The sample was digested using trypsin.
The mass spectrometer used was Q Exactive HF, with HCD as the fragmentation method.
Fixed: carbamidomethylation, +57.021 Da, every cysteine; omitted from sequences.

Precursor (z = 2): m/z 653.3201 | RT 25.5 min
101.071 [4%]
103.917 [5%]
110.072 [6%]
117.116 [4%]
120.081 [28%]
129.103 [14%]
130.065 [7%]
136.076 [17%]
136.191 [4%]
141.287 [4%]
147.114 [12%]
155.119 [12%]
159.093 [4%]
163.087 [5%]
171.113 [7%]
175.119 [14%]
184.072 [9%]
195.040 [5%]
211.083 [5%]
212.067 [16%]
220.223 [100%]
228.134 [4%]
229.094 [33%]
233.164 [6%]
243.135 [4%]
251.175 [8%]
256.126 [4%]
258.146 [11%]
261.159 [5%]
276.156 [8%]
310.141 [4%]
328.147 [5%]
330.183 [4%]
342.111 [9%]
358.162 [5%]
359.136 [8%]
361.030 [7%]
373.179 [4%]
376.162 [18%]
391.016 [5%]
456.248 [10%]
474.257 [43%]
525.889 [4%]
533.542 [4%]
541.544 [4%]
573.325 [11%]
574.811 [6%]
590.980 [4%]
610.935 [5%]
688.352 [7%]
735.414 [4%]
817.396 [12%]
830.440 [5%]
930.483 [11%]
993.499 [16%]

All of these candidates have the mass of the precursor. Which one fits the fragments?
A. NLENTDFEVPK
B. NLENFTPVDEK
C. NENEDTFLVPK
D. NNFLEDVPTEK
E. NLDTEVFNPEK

Best fit: D

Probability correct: 99%
Peak identities:
147.114,y1
276.156,y2
474.257,y4
573.325,y5
688.352,y6
817.396,y7
930.483,y8
229.094,b2
376.162,b3
129.103,y1-H2O
258.146,y2-H2O
456.248,y4-H2O
211.083,b2-H2O
212.067,b2-NH3
359.136,b3-NH3
233.164,internal-FL-CO
243.135,internal-LE
261.159,internal-FL
358.162,internal-LED
120.081,Imm-F